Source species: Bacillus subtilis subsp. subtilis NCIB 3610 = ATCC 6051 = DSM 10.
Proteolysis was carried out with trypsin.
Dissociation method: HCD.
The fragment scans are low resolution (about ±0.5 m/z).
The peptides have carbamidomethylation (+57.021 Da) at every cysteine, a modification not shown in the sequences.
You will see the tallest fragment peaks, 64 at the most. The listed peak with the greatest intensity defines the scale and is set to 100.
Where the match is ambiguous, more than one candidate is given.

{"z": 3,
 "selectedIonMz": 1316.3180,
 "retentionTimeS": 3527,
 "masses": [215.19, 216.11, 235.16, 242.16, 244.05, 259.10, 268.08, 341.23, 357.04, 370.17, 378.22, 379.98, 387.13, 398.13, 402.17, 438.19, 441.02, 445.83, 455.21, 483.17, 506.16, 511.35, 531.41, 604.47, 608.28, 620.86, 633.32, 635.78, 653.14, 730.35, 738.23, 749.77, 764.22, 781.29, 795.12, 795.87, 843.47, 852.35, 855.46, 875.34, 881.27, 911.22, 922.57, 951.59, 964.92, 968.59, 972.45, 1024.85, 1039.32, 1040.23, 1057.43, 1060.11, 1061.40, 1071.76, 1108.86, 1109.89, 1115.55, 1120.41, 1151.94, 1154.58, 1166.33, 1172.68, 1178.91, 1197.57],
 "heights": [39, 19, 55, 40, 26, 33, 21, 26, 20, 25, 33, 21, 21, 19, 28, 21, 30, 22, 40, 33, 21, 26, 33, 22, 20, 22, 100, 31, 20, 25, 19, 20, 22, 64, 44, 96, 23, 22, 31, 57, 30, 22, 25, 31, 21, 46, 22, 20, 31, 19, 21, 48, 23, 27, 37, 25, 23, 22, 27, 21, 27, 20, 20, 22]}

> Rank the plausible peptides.
TIYVRPLEVTDAEENLGLQSENRDFFEQFSMIR
ID confidence: high, 99%

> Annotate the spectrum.
* 633.32 = b5
* 781.29 = y6
* 215.19 = b2
* 1108.86 = y18(2+)
* 378.22 = b3
* 402.17 = y3-NH3
* 1071.76 = b19(2+) or b9
* 1166.33 = y19(2+)
* 730.35 = b6
* 922.57 = b16(2+)
* 1115.55 = b20(2+)
* 843.47 = b7
* 972.45 = b8
* 1057.43 = y8
* 1154.58 = b10-H2O
* 506.16 = y4
* 1172.68 = b10
* 653.14 = y5

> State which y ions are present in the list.
y4, y5, y6, y8, y18 and y19.

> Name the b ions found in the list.
b2, b3, b5, b6, b7, b8, b10, b16 and b20.

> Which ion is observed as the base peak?
m/z 633.32 corresponds to b5, i.e. the first 5 residues (TIYVR), charge 1+.